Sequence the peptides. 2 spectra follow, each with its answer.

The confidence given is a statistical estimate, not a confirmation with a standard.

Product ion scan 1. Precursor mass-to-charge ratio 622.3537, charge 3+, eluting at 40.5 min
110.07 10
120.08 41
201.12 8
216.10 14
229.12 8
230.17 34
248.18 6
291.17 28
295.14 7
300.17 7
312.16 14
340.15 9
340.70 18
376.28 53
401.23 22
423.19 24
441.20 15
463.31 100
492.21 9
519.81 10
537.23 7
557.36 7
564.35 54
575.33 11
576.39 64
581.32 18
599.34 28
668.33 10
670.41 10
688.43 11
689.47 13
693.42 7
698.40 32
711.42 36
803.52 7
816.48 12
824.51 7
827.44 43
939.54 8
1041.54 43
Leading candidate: (tmt)-GNPTVEVDLFTSK(tmt)
Confidence: 0.99
Marked peaks: F immonium = 120.08, int. TV = 201.12, int. VE = 229.12, intact tag = 230.17, y1 = 376.28, b2 = 401.23, y2 = 463.31, y7^2 = 519.81, y3 = 564.35, b4-18 = 581.32, b4 = 599.34, a5 = 670.41, y4-18 = 693.42, b5 = 698.40, y4 = 711.42, y5 = 824.51, b6 = 827.44, y6 = 939.54, b8 = 1041.54

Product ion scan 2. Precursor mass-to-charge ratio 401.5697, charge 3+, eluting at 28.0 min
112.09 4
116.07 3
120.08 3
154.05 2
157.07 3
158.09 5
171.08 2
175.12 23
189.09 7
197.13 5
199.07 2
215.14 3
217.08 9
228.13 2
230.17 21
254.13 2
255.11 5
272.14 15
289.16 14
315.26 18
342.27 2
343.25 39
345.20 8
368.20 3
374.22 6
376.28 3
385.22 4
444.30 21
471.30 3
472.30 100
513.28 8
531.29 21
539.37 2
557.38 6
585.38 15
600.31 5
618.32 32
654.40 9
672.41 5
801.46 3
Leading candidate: (tmt)-IEISELNR
Confidence: 0.95
Marked peaks: R-17 immonium = 112.09, y1-17 = 158.09, y1 = 175.12, int. SE-28 = 189.09, int. SE-18 = 199.07, int. SE = 217.08, int. LN = 228.13, intact tag = 230.17, y2-17 = 272.14, y2 = 289.16, a1 = 315.26, b1 = 343.25, y3-17 = 385.22, a2 = 444.30, b2 = 472.30, y4-18 = 513.28, y4 = 531.29, a3 = 557.38, b3 = 585.38, y5-18 = 600.31, y5 = 618.32, b4-18 = 654.40, b4 = 672.41, b5 = 801.46

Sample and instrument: Material from Homo sapiens was analysed. Sample conditions: material: vitreous humor. Proteins were subjected to digestion with trypsin. Peptides were fragmented with HCD and the spectra were recorded on Orbitrap Exploris 480.